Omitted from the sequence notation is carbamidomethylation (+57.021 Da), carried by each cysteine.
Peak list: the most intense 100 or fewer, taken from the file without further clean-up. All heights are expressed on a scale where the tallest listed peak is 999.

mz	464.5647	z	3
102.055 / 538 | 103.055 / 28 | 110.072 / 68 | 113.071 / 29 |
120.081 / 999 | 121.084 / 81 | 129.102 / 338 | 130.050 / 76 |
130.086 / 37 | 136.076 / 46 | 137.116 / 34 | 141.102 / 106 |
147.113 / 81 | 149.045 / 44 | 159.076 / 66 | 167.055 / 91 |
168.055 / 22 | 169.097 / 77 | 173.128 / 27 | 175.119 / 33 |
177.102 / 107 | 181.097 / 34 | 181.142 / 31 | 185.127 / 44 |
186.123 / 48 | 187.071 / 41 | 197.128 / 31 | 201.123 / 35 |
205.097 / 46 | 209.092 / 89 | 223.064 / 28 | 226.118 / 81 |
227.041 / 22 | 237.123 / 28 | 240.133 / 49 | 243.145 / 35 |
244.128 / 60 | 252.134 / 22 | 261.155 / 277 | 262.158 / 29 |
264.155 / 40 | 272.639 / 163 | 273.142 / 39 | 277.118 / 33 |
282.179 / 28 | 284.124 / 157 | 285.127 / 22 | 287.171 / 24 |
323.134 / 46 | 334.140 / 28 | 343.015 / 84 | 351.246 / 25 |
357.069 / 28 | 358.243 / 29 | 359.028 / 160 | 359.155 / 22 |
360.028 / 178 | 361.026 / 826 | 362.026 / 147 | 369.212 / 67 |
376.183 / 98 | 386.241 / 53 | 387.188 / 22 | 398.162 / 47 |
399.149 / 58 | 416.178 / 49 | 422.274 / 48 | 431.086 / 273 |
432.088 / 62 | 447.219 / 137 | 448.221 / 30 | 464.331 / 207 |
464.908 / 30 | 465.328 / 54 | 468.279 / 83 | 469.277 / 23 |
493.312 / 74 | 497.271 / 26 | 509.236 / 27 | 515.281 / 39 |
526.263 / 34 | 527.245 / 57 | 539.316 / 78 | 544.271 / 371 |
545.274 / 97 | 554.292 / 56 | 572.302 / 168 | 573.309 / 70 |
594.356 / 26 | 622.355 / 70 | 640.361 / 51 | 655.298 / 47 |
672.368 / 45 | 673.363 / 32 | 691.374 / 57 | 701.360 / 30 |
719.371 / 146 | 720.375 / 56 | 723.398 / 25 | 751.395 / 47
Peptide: KGTVEGFEPADNK (0.99)
Modified residues: none | Monoisotopic mass: 1390.6729 Da | Matched intensity: 52% | Cleavages seen: 11 of 12 | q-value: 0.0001 | Source protein: Signal recognition particle 14 kDa protein (SRP14, P37108) | Residues: 43-55 | Protein's organism: Homo sapiens | Precursor neutral mass: 1390.672 Da
Peak annotations: 147.113 is y(1), 261.155 is y(2), 376.183 is y(3), 447.219 is y(4), 544.271 is y(5), 272.639 is y(5)^2, 186.123 is b(2), 287.171 is b(3), 386.241 is b(4), 515.281 is b(5), 572.302 is b(6), 719.371 is b(7), 129.102 is y(1)-H2O, 130.086 is y(1)-NH3, 243.145 is y(2)-H2O, 244.128 is y(2)-NH3, 359.155 is y(3)-NH3, 526.263 is y(5)-H2O, 527.245 is y(5)-NH3, 655.298 is y(6)-H2O, 169.097 is b(2)-NH3, 369.212 is b(4)-NH3, 497.271 is b(5)-H2O, 554.292 is b(6)-H2O, 701.360 is b(7)-H2O, 358.243 is a(4), 691.374 is a(7), 284.124 is PAD internal, 334.140 is EGF internal, 387.188 is GTVE internal, 102.055 is immonium E, 120.081 is immonium F, 121.084 is immonium F iso1, 262.158 is y(2) iso1, 273.142 is y(5)^2 iso1, 285.127 is PAD internal iso1, 448.221 is y(4) iso1, 545.274 is y(5) iso1, 573.309 is b(6) iso1, 720.375 is b(7) iso1

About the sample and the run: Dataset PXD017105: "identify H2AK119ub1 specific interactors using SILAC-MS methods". The sample under study is from Homo sapiens. Experimental condition: strain: HEK293T; material: nuclear extract pull-down; extract: mononucleosome pull-down, in-gel digest; bait: H2AK119ub1 mononucleosome and unmodified H2A mononucleosome mixed. For digestion, trypsin was used. Instrument: Q Exactive (fragmentation by HCD).